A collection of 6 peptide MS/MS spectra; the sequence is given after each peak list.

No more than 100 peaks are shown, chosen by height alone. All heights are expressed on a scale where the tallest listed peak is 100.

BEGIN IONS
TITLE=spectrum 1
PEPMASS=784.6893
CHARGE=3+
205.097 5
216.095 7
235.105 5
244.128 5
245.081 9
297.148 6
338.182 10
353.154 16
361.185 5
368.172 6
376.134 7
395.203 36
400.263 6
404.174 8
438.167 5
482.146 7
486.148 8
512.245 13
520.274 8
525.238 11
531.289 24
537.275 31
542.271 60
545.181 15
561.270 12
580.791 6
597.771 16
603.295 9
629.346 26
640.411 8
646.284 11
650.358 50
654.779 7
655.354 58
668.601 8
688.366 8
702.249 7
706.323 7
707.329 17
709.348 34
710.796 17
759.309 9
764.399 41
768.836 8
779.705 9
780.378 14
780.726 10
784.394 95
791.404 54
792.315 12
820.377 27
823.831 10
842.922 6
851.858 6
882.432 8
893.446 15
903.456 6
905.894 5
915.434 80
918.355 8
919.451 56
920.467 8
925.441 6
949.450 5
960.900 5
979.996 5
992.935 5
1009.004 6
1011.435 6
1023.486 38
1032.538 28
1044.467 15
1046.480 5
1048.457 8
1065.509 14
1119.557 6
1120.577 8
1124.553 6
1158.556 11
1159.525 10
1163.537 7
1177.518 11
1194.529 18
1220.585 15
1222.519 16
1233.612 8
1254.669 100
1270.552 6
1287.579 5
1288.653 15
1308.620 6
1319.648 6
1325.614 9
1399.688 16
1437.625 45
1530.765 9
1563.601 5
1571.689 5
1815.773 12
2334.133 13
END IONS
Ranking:
- SQHALLNEGDENEMEIFGYR	near certain
Monoisotopic mass: 2351.0488 Da
Precursor error: -1.2 ppm
Bonds covered: 14 of 19
Species: Mus musculus
Measured neutral mass: 2351.046 Da
Fragment annotation:
- b2+, 216.095
- y2+, 338.182
- b3+, 353.154
- y3+, 395.203
- y4-NH3+, 525.238
- b5+, 537.275
- y4+, 542.271
- b11++, 597.771
- b12-NH3++, 646.284
- b6+, 650.358
- y5+, 655.354
- b13-NH3++, 710.796
- b7+, 764.399
- y14++, 851.858
- b8+, 893.446
- b16++, 905.894
- y7+, 915.434
- y8+, 1044.467
- b10-NH3+, 1048.457
- b11-NH3+, 1177.518
- b11+, 1194.529
- y10-NH3+, 1270.552
- y10+, 1287.579
- b13+, 1437.625
- y15+, 1815.773

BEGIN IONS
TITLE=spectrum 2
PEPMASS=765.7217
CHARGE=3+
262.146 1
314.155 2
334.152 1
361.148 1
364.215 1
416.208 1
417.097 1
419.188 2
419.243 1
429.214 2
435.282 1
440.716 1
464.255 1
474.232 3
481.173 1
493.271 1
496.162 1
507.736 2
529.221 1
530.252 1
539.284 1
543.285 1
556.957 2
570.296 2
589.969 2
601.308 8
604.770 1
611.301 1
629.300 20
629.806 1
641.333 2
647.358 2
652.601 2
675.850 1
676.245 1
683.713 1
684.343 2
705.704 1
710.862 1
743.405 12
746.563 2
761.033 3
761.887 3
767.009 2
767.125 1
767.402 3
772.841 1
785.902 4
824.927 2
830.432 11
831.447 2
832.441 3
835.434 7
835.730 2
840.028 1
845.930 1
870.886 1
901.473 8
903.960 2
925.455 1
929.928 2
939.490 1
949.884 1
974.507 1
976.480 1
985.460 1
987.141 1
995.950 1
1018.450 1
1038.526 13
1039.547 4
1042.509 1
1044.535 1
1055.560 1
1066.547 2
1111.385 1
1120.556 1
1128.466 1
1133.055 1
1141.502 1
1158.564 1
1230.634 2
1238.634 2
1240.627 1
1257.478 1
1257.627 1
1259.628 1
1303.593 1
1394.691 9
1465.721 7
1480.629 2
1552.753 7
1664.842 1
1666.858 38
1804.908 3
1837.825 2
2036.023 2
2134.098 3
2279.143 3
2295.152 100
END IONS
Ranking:
- YGGTLHPPFSTVHASPLAAESR	very likely
Monoisotopic mass: 2294.1444 Da
Precursor error: -0.5 ppm
Bonds covered: 8 of 21
Species: Mus musculus
Measured neutral mass: 2294.143 Da
Fragment annotation:
- b4-H2O+, 361.148
- internal PPFS, 429.214
- b5-H2O+, 474.232
- a6+, 601.308
- b6-H2O+, 611.301
- b6+, 629.300
- y7+, 743.405
- y16-H2O++, 824.927
- y8+, 830.432
- y9+, 901.473
- y10+, 1038.526
- y21++, 1066.547
- b11+, 1158.564
- y12+, 1238.634
- b12+, 1257.627
- b13+, 1394.691
- b14+, 1465.721
- b15+, 1552.753
- y16+, 1666.858
- p+, 2295.152

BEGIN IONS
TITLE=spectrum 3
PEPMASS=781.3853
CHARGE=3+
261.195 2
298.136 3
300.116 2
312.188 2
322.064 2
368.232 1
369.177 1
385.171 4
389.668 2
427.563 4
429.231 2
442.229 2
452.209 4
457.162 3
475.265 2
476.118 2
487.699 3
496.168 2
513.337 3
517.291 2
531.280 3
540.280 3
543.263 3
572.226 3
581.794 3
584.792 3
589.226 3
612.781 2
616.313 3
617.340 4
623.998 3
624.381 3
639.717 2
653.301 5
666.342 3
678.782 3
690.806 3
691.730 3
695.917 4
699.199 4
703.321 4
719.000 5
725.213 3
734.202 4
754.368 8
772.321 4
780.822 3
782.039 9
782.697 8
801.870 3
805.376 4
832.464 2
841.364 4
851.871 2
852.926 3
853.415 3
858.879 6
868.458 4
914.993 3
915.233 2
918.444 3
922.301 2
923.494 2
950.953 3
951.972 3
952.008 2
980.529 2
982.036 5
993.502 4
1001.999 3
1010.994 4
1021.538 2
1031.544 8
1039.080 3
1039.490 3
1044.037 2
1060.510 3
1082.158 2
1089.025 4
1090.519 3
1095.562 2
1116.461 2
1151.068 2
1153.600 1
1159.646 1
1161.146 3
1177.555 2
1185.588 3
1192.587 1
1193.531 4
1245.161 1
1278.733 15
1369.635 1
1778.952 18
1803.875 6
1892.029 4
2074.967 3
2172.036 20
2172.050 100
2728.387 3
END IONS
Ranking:
- GLPGDVTNQEVHDLLSDYELK	very likely
Monoisotopic mass: 2341.1438 Da
Precursor error: -4.1 ppm
Bonds covered: 8 of 20
Species: Mus musculus
Measured neutral mass: 2341.134 Da
Fragment annotation:
- y6-NH3++, 369.177
- internal DLLS, 429.231
- y11++, 666.342
- b8+, 754.368
- y16++, 951.972
- y8+, 980.529
- y9+, 1095.562
- y15+, 1803.875
- y18+, 2074.967
- y19+, 2172.050

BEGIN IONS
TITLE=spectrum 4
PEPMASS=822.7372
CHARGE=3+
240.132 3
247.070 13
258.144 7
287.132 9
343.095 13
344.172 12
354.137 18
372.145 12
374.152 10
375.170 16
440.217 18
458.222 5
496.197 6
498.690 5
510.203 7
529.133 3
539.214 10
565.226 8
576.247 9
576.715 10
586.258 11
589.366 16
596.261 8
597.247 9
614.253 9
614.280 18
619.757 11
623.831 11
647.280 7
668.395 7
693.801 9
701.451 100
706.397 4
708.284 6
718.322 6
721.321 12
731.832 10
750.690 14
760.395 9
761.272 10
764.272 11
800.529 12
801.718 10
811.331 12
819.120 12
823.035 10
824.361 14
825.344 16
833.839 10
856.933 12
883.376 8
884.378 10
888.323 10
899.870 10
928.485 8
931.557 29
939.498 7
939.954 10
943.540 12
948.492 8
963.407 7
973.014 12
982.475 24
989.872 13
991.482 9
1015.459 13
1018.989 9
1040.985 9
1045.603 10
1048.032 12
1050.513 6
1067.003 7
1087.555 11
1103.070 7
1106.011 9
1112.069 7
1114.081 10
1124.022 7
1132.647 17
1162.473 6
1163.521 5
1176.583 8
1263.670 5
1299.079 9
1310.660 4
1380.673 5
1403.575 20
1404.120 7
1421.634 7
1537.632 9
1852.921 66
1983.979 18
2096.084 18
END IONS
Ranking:
- ENQLESQKMDMSNMVLSLIQK	near certain
Monoisotopic mass: 2465.1964 Da
Precursor error: -2.7 ppm
Bonds covered: 10 of 20
Measured neutral mass: 2465.190 Da
Fragment annotation:
- y2-NH3+, 258.144
- b3-H2O+, 354.137
- b3+, 372.145
- internal KMD, 375.170
- internal QLES, 458.222
- b5-H2O+, 596.261
- b5-NH3+, 597.247
- b5+, 614.280
- y11-NH3++, 623.831
- y6+, 701.451
- y7+, 800.529
- b14-NH3++, 825.344
- b14++, 833.839
- b15++, 883.376
- y8+, 931.557
- y17-H2O++, 982.475
- y17++, 991.482
- y9+, 1045.603
- y18++, 1048.032
- y19-H2O++, 1103.070
- y19++, 1112.069
- y10+, 1132.647
- y11+, 1263.670
- b12-H2O+, 1403.575
- y16+, 1852.921

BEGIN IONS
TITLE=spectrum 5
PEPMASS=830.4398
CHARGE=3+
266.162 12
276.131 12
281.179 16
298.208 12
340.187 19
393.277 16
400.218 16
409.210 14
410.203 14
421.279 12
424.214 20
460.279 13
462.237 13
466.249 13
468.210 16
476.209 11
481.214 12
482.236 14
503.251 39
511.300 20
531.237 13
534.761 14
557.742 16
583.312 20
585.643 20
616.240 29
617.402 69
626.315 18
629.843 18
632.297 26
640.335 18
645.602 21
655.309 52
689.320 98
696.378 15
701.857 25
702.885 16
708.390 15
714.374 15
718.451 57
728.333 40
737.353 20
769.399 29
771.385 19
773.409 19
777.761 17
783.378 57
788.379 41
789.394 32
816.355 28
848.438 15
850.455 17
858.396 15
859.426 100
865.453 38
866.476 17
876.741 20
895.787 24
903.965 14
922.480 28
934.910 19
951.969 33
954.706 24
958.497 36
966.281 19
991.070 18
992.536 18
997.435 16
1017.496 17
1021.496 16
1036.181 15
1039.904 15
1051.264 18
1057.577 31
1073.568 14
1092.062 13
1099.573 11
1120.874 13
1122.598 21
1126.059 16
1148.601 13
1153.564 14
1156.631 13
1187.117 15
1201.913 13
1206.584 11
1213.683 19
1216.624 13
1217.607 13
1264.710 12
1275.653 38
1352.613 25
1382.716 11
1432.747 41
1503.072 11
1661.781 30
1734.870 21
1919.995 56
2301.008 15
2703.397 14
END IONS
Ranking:
- LPPLPVTPGM[+15.9949]EGAGVVVAVGEGVGDR	very likely
Monoisotopic mass: 2488.2996 Da
Precursor error: -0.8 ppm
Bonds covered: 12 of 25
Species: Mus musculus
Measured neutral mass: 2488.298 Da
Fragment annotation:
- b4+, 421.279
- y5+, 503.251
- b6+, 617.402
- y6+, 632.297
- y7+, 689.320
- b7+, 718.451
- y8+, 788.379
- y9+, 859.426
- y10+, 958.497
- y11+, 1057.577
- b11+, 1148.601
- y12+, 1156.631
- b15+, 1432.747

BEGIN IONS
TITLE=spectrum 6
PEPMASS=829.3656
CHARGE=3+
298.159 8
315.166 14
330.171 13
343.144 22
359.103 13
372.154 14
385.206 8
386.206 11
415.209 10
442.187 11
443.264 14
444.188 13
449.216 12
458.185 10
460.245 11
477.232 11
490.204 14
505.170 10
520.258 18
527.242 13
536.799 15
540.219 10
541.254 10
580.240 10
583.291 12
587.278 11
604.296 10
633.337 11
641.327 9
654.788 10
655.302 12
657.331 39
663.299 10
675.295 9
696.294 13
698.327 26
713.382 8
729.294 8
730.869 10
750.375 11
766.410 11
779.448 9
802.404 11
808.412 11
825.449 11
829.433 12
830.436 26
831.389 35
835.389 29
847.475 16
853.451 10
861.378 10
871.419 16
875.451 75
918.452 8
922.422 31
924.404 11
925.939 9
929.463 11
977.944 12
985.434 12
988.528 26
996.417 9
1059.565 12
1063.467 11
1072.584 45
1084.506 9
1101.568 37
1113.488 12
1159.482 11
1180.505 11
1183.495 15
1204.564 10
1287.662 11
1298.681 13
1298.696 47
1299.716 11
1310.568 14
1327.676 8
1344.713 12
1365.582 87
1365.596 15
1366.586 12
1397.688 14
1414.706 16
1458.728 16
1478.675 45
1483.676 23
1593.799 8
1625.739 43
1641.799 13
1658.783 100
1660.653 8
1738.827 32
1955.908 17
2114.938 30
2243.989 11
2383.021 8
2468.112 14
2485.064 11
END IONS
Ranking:
- NEQC[+57.0215]SELFIGGAEESHSLC[+57.0215]YR	near certain
Monoisotopic mass: 2485.0638 Da
Precursor error: +4.5 ppm
Bonds covered: 11 of 20
Species: Mus musculus
Measured neutral mass: 2485.075 Da
Fragment annotation:
- b3+, 372.154
- internal SELF, 477.232
- internal EQC[+57.0215]S, 505.170
- y11++, 654.788
- y5+, 698.327
- y6+, 835.389
- y7+, 922.422
- y17++, 977.944
- y19-NH3++, 1113.488
- y9+, 1180.505
- y12+, 1365.582
- y12+ isotope, 1366.586
- y13+, 1478.675
- y14+, 1625.739
- y15+, 1738.827
- y18+, 2114.938

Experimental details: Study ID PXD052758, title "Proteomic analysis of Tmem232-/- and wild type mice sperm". Sample source (organism): Mus musculus. The digesting enzyme was trypsin. Acquisition was done on timsTOF Pro. Note that fragments of known charge are reported as if singly charged.